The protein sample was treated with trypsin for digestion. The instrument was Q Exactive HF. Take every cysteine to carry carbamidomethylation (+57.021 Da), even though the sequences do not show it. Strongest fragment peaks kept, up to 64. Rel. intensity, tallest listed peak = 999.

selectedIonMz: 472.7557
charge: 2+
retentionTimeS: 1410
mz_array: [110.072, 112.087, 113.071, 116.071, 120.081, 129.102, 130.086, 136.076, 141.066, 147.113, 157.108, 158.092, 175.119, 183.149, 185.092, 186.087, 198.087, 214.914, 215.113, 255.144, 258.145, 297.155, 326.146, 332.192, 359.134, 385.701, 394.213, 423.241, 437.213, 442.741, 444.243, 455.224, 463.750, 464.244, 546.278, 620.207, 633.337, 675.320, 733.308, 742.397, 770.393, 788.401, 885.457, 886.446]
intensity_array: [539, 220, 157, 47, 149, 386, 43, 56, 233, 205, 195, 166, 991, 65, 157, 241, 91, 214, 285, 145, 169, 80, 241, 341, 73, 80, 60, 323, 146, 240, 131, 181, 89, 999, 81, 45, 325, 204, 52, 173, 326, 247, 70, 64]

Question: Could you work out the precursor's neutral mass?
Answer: With 1.00728 as the proton mass, (m/z − 1.00728) × 2 = 943.497 Da.

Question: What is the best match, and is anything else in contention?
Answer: RLEAYHR
Confidence: 98%
Also possible: none

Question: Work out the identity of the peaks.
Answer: {"110.072": "Imm-H", "112.087": "Imm-R-17", "136.076": "Imm-Y", "157.108": "y1-18", "158.092": "y1-17", "175.119": "y1", "385.701": "b6^2", "463.750": "parent-18^2", "464.244": "parent-17^2", "546.278": "y4", "633.337": "b5", "675.320": "y5", "742.397": "a6", "770.393": "b6", "788.401": "y6"}

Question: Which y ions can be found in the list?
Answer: y1, y4, y5 and y6.

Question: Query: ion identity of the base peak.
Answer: m/z 464.244 is assigned as parent-17^2, that is, the whole peptide after loss of ammonia.

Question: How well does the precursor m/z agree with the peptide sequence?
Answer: The theoretical value, m/z 472.7567, yields a relative error of -2.1 ppm.

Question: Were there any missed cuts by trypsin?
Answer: 1 altogether: after R1.